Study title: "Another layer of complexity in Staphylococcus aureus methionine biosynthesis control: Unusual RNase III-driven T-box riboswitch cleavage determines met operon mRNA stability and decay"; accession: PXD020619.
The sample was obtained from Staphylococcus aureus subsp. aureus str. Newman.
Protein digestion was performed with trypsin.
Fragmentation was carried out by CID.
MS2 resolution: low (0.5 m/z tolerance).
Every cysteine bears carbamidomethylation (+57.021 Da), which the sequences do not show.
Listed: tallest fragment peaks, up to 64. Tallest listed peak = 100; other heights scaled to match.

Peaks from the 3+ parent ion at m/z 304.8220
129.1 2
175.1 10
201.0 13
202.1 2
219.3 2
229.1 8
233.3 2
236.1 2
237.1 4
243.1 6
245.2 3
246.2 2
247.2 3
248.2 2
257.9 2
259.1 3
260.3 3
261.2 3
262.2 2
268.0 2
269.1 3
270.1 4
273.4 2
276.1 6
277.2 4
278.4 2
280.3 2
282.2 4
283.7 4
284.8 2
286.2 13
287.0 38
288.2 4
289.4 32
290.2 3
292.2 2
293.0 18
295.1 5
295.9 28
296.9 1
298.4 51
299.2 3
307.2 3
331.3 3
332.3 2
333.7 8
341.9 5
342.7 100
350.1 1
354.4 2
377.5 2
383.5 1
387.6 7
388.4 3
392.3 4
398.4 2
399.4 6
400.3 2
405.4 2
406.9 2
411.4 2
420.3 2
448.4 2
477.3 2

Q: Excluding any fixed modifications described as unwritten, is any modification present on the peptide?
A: No, none to report.

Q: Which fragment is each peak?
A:
m/z 342.7: y6++
m/z 229.1: b2
m/z 333.7: y6-H2O++
m/z 201.0: b4++ or a2

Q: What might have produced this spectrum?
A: DLATNHNK [95%]

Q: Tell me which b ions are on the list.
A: b2.

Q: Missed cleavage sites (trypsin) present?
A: It has none.